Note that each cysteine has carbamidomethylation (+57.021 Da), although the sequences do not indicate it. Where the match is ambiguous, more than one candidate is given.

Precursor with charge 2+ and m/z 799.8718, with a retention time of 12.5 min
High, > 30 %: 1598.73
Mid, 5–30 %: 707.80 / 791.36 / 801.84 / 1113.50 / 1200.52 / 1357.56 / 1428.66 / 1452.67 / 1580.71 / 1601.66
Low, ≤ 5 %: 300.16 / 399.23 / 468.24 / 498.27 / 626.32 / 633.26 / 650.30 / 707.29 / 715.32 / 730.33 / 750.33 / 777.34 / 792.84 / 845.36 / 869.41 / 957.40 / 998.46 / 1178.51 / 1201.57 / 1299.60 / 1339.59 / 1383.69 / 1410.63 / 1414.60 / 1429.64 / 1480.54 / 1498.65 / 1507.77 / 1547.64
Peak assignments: 1598.73 (parent); 1200.52 (y10); 1452.67 (b13); 791.36 (parent-NH3^2+); 1113.50 (y9); 869.41 (y7); 399.23 (b4); 998.46 (y8); 1339.59 (b12); 498.27 (y4); 300.16 (b3); 1299.60 (y11); 650.30 (y11^2+); 845.36 (b8); 750.33 (y13^2+); 730.33 (b7); 468.24 (b5-H2O); 626.32 (y5); 1410.63 (y12-H2O)
Candidate peptides: {"VAEVSDEDQQHTLQ": "secure"}
PTMs: none
Formula: C65H103N19O28
Precursor mass error: +4.4 ppm
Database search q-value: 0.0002
Order taken from the database: A2-E3, H11-T12

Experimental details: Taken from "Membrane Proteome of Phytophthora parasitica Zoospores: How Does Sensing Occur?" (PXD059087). Species: Phytophthora nicotianae. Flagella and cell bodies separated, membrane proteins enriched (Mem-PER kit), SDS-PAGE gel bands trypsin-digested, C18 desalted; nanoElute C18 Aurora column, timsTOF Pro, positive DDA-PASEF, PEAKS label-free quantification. Conditions of this sample: material: zoospore flagella membrane fraction; time: zoospore stage; medium: V8 liquid medium, then 2% water agar for 7 days, zoospores released in water; extract: membrane-enriched (Mem-PER), SDS-PAGE gel band in-gel tryptic digest. The peptides result from digestion with trypsin. Tandem mass spectra were obtained on timsTOF Pro.